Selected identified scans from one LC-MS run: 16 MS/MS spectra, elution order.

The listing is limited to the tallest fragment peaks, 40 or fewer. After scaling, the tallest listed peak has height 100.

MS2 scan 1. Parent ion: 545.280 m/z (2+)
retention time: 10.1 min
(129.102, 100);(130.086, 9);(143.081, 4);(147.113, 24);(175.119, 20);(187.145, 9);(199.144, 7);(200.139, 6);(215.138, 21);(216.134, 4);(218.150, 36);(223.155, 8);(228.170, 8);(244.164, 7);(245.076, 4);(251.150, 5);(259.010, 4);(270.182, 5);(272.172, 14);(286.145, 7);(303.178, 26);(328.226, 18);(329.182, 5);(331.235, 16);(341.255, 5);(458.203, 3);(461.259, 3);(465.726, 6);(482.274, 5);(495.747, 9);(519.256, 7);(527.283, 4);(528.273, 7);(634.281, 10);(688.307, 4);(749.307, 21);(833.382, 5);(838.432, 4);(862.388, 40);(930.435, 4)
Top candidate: VKLDDTDQR
Certainty: secure, 99%
Ion assignments:
- 175.119: y(1)
- 228.170: b(2)
- 303.178: y(2)
- 341.255: b(3)
- 495.747: y(8) 2+
- 519.256: y(4)
- 634.281: y(5)
- 749.307: y(6)
- 862.388: y(7)

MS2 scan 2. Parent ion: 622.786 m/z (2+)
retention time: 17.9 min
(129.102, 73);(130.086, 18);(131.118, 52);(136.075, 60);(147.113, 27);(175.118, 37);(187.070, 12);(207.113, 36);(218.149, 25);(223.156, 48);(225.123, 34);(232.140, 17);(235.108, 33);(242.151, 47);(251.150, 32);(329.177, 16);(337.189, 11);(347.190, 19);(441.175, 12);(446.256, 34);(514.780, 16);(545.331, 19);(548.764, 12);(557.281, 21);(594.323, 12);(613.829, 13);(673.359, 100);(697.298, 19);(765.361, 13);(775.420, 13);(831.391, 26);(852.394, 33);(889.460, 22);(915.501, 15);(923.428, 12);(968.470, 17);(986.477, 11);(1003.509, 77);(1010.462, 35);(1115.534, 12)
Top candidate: YASASSNNFAGR
Certainty: secure, 99%
Ion assignments:
- 136.075: immonium Y
- 175.118: y(1)
- 207.113: a(2)
- 232.140: y(2)
- 235.108: b(2)
- 765.361: y(7)
- 852.394: y(8)
- 923.428: y(9)
- 1010.462: y(10)
Further peaks fit a co-eluting peptide: IQNGGTEVVEAK, 2+, precursor 622.83. Ions: y(1) 147.113, y(2) 218.149, b(2) 242.151, y(3) 347.190, y(5) 545.331, y(7) 775.420, y(9) 889.460, y(10) 1003.509

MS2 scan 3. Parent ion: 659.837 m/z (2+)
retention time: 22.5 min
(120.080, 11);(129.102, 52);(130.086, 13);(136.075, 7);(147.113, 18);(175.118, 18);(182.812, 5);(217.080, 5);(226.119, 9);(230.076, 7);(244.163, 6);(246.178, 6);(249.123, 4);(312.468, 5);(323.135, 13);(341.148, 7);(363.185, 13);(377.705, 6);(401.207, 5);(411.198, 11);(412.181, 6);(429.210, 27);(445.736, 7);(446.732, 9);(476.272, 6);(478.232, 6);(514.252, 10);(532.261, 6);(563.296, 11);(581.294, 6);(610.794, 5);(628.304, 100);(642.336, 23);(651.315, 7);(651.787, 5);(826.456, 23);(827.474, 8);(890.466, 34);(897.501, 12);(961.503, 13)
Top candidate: DNKAPM[Oxidation]AESLVK
Certainty: probable, 90%
Ion assignments:
- 129.102: y(1)-H2O
- 130.086: y(1)-NH3
- 147.113: y(1)
- 230.076: b(2)
- 341.148: b(3)-NH3
- 411.198: b(4)-H2O
- 412.181: b(4)-NH3
- 429.210: b(4)
- 445.736: y(8) 2+
- 890.466: y(8)
- 897.501: y(9)-CH4SO
- 961.503: y(9)

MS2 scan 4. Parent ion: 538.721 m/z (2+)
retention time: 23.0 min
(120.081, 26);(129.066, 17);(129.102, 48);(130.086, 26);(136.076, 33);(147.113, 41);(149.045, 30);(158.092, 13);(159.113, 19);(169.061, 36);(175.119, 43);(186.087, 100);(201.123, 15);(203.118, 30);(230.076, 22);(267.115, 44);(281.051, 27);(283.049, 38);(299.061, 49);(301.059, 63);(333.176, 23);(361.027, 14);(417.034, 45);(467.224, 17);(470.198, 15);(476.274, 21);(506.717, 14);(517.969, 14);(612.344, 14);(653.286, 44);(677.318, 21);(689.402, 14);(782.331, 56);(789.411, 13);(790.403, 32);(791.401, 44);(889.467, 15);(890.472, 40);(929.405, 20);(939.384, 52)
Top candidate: M[Oxidation]FEDAYER
Certainty: secure, 99%
Ion assignments:
- 120.081: immonium F
- 136.076: immonium Y
- 158.092: y(1)-NH3
- 175.119: y(1)
- 267.115: a(2)
- 467.224: y(3)
- 506.717: precursor-CH4SO 2+
- 653.286: y(5)
- 782.331: y(6)
- 929.405: y(7)

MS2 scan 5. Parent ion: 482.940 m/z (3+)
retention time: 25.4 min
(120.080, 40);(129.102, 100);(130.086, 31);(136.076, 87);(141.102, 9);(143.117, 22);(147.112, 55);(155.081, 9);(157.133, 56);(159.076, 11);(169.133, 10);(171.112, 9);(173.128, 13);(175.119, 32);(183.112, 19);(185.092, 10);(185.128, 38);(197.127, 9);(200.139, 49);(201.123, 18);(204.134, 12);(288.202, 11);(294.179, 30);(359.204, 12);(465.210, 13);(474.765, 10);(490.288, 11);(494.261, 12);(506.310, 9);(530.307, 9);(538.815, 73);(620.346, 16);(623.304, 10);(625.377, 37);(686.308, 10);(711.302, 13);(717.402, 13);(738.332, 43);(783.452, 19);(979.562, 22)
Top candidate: LAADPPVGTPARPGK
Certainty: secure, 99%
Ion assignments:
- 129.102: y(1)-H2O
- 130.086: y(1)-NH3
- 147.112: y(1)
- 157.133: a(2)
- 185.128: b(2)
- 204.134: y(2)
- 294.179: internal PPV
- 490.288: y(10) 2+
- 530.307: y(11)-NH3 2+
- 538.815: y(11) 2+
- 625.377: y(6)
- 783.452: y(8)
- 979.562: y(10)

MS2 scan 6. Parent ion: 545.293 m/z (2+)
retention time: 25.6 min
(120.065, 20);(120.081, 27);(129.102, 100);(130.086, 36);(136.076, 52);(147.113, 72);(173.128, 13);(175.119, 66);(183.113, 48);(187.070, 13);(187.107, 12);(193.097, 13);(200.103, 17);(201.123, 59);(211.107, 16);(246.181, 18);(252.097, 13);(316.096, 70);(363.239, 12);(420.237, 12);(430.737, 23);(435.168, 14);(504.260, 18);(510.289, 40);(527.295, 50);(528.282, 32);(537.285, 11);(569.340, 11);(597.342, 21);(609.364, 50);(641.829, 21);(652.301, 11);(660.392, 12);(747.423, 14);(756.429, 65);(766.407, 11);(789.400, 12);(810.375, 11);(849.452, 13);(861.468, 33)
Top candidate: EVNSDSLVVK
Certainty: probable, 90%
Ion assignments:
- 129.102: y(1)-H2O
- 130.086: y(1)-NH3
- 147.113: y(1)
- 201.123: a(2)
- 211.107: b(2)-H2O
- 246.181: y(2)
- 660.392: y(6)
- 747.423: y(7)
- 861.468: y(8)

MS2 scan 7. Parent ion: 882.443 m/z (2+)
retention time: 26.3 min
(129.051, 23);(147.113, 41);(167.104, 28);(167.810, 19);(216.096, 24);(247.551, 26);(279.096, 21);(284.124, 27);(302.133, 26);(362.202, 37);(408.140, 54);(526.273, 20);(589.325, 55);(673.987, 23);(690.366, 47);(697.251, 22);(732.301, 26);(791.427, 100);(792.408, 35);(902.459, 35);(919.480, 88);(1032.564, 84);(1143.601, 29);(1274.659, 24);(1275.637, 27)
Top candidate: VSDSTNQLQTTSQNLK
Certainty: secure, 99%
Ion assignments:
- 147.113: y(1)
- 216.096: internal TN
- 284.124: b(3)-H2O
- 302.133: b(3)
- 589.325: y(5)
- 690.366: y(6)
- 732.301: b(7)
- 791.427: y(7)
- 902.459: y(8)-NH3
- 919.480: y(8)
- 1032.564: y(9)
- 1143.601: y(10)-NH3
- 1274.659: y(11)

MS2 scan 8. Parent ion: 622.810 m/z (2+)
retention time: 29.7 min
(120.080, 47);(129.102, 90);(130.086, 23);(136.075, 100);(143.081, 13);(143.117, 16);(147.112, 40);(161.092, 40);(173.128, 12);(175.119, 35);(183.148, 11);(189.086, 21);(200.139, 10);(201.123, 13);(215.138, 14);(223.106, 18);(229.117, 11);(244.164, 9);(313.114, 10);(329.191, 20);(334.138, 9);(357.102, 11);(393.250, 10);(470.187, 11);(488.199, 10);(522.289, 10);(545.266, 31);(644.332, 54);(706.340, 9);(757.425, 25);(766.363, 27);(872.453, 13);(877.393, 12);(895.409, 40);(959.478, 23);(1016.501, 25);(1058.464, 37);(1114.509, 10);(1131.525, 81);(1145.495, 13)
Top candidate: IDGSDIVSEGPR
Certainty: secure, 99%
Ion assignments:
- 175.119: y(1)
- 201.123: a(2)
- 229.117: b(2)
- 329.191: y(3)
- 470.187: b(5)-H2O
- 488.199: b(5)
- 545.266: y(5)
- 644.332: y(6)
- 757.425: y(7)
- 872.453: y(8)
- 959.478: y(9)
- 1016.501: y(10)
- 1114.509: y(11)-NH3
- 1131.525: y(11)
Further peaks fit a co-eluting peptide: TSYEDEEFVK, 2+, precursor 623.78. Ions: y(1) 147.112, b(2) 189.086, y(3) 393.250, y(4) 522.289, y(6) 766.363, y(7) 895.409, y(8) 1058.464, y(9) 1145.495

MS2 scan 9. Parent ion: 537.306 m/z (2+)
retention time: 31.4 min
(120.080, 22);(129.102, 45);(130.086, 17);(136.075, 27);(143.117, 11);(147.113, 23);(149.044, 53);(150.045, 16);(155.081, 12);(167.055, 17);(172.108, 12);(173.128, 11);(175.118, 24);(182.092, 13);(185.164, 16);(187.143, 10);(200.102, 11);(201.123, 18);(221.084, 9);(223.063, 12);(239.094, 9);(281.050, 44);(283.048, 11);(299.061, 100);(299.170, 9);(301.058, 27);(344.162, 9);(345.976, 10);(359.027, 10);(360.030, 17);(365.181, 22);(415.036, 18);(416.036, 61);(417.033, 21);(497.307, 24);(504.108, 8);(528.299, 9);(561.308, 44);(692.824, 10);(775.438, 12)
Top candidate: QAVTIPVM[Oxidation]AK
Certainty: secure, 99%
Ion assignments:
- 129.102: y(1)-H2O
- 130.086: y(1)-NH3
- 147.113: y(1)
- 172.108: a(2)
- 182.092: b(2)-H2O
- 200.102: b(2)
- 201.123: y(2)-NH3
- 299.170: b(3)
- 344.162: internal PVM[Oxidation]
- 365.181: y(3)
- 497.307: y(5)-CH4SO
- 528.299: precursor-H2O 2+
- 561.308: y(5)
- 775.438: y(7)

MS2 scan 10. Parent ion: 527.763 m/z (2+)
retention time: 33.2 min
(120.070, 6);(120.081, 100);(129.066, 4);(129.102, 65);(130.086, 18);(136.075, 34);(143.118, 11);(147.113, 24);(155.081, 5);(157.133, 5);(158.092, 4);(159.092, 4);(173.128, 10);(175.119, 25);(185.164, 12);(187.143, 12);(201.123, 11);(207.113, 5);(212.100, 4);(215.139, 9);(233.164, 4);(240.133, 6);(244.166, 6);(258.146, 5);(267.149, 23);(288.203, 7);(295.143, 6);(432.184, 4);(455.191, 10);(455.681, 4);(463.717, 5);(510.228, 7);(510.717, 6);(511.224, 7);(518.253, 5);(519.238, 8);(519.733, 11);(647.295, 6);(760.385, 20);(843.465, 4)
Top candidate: FFLENQEK
Certainty: secure, 98%
Ion assignments:
- 120.081: immonium F
- 129.102: y(1)-H2O
- 130.086: y(1)-NH3
- 147.113: y(1)
- 258.146: y(2)-H2O
- 267.149: a(2)
- 295.143: b(2)
- 518.253: y(4)
- 647.295: y(5)
- 760.385: y(6)

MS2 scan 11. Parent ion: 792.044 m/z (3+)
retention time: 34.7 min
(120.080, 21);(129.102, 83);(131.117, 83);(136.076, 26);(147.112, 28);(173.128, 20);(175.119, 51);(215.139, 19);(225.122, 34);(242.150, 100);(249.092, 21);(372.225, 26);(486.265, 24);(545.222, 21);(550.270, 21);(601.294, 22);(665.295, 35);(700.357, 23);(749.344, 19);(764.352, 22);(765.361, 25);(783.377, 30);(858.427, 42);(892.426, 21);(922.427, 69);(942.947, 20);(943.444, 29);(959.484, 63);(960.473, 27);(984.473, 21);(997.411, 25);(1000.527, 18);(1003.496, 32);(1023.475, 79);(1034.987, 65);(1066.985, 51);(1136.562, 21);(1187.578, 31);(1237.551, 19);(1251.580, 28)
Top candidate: IQTM[Oxidation]TTSDTKDITGTVDEVM[Oxidation]R
Certainty: secure, 99%
Ion assignments:
- 175.119: y(1)
- 225.122: b(2)-NH3
- 242.150: b(2)
- 486.265: y(4)-CH4SO
- 550.270: y(4)
- 601.294: y(5)-CH4SO
- 665.295: y(5)
- 764.352: y(6)
- 858.427: y(8)-CH4SO
- 892.426: y(16) 2+
- 922.427: y(8)
- 942.947: y(17) 2+
- 943.444: y(17) 2+ isotope
- 959.484: y(9)-CH4SO
- 1023.475: y(9)
- 1034.987: y(19)-CH4SO 2+
- 1066.985: y(19) 2+
- 1136.562: y(10)
- 1251.580: y(11)

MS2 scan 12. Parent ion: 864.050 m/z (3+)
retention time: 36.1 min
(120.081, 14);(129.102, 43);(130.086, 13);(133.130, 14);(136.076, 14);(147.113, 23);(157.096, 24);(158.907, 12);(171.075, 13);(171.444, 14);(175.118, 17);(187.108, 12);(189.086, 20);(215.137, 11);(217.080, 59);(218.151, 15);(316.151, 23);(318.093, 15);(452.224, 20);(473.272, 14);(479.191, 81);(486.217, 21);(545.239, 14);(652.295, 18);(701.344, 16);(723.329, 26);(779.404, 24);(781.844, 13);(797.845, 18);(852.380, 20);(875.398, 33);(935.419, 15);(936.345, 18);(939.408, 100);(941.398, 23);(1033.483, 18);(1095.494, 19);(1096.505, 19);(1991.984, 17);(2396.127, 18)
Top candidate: TDVSTLDSDVSSSSNGVSEADM[Oxidation]TAAK
Certainty: probable, 90%
Ion assignments:
- 129.102: y(1)-H2O
- 130.086: y(1)-NH3
- 147.113: y(1)
- 157.096: internal GV
- 187.108: y(4)-NH3 2+
- 189.086: a(2)
- 215.137: internal TL
- 217.080: b(2)
- 218.151: y(2)
- 316.151: b(3)
- 318.093: internal DSD
- 473.272: y(5)-CH4SO
- 486.217: b(5)-H2O
- 652.295: y(6)
- 723.329: y(7)
- 852.380: y(8)
- 939.408: y(9)
- 1033.483: b(10)
- 1095.494: y(11)
- 1096.505: y(11) isotope

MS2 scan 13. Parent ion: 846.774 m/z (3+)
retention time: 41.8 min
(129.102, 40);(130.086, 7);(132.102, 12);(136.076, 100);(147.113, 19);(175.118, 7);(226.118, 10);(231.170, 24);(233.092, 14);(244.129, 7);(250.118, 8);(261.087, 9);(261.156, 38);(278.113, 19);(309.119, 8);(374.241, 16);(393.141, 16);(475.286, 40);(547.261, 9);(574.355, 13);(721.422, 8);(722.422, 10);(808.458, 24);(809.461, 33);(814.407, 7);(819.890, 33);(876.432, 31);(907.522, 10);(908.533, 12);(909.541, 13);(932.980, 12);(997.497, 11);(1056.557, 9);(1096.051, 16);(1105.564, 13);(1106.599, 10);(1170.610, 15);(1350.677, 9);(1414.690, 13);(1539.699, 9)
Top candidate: TSKPKPQPSDASGDNQIIEGGTVVI
Certainty: probable, 90%
Ion assignments:
- 132.102: y(1)
- 231.170: y(2)
- 819.890: b(16) 2+
- 876.432: b(17) 2+
- 932.980: b(18) 2+
- 997.497: b(19) 2+
Further peaks fit a co-eluting peptide: YNDENM[Oxidation]VSFVTLNK, 2+, precursor 845.39. Ions: y(1) 147.113, y(2) 261.156, b(2) 278.113, y(3) 374.241, b(3) 393.141, y(4) 475.286, y(5) 574.355, y(6) 721.422, y(7) 808.458, y(8) 907.522

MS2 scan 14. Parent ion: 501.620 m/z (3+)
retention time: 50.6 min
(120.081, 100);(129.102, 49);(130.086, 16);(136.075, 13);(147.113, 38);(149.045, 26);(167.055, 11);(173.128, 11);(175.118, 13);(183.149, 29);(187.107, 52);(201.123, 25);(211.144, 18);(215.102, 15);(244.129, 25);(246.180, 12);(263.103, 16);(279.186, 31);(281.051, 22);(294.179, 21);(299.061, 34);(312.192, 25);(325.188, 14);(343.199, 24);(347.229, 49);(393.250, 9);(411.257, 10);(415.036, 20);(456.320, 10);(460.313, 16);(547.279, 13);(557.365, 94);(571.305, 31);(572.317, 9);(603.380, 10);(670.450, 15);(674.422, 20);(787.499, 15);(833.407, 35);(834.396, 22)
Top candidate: DKVIDFDLPITVK
Certainty: secure, 99%
Ion assignments:
- 120.081: immonium F
- 129.102: y(1)-H2O
- 130.086: y(1)-NH3
- 147.113: y(1)
- 173.128: internal TV-CO
- 183.149: internal LP-CO
- 201.123: internal TV
- 211.144: internal LP
- 244.129: b(2)
- 246.180: y(2)
- 263.103: internal DF
- 279.186: y(5) 2+
- 294.179: internal PIT-H2O
- 312.192: internal PIT
- 325.188: b(3)-H2O
- 343.199: b(3)
- 347.229: y(3)
- 411.257: internal PITV
- 460.313: y(4)
- 557.365: y(5)
- 571.305: b(5)
- 572.317: y(10)-NH3 2+
- 670.450: y(6)
- 833.407: b(7)

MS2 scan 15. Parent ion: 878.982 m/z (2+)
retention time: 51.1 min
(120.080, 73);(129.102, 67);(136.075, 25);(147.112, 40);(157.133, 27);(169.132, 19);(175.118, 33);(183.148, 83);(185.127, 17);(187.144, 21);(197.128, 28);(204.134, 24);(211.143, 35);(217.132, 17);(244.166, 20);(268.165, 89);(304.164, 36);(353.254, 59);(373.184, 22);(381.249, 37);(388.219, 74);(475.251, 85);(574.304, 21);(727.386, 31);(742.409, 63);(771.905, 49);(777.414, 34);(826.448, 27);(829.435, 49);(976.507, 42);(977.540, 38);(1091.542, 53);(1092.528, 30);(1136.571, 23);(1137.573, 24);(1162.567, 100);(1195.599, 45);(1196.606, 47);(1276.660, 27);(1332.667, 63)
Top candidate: LTPLGIADFSPAVSPSGK
Certainty: probable, 90%
Ion assignments:
- 120.080: immonium F
- 129.102: y(1)-H2O
- 147.112: y(1)
- 157.133: internal IA-CO
- 183.148: internal PL-CO
- 185.127: internal IA
- 187.144: a(2)
- 197.128: b(2)-H2O
- 204.134: y(2)
- 211.143: internal PL
- 268.165: internal PLG
- 381.249: internal PLGI
- 388.219: y(4)
- 475.251: y(5)
- 742.409: y(8)
- 771.905: y(16) 2+
- 829.435: y(9)
- 976.507: y(10)
- 1091.542: y(11)
- 1162.567: y(12)
- 1332.667: y(14)

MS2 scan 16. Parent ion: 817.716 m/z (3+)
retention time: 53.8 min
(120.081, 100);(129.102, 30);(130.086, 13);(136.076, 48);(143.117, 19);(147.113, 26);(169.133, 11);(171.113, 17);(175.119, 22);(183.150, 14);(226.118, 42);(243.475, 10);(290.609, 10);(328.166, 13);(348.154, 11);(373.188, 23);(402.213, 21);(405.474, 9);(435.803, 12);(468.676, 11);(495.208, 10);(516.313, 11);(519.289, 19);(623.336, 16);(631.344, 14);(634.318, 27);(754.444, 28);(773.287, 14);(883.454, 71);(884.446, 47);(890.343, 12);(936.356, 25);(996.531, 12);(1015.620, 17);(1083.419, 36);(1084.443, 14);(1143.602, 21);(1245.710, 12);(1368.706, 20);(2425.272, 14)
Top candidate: ETGHSNM[Oxidation]YFPQFIPYSFIEK
Certainty: probable, 90%
Ion assignments:
- 120.081: immonium F
- 129.102: y(1)-H2O
- 130.086: y(1)-NH3
- 136.076: immonium Y
- 147.113: y(1)
- 226.118: internal PQ
- 348.154: internal PYS
- 373.188: internal FPQ
- 468.676: b(8) 2+
- 519.289: y(4)-NH3
- 623.336: y(5)
- 773.287: b(7)
- 883.454: y(7)
- 936.356: b(8)
- 996.531: y(8)
- 1083.419: b(9)
- 1143.602: y(9)
- 1368.706: y(11)

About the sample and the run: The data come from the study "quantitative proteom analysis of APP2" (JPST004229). Sample origin: Arabidopsis thaliana. Peptides were generated by digestion with trypsin. Instrument: Orbitrap Exploris 480 (fragmentation by HCD).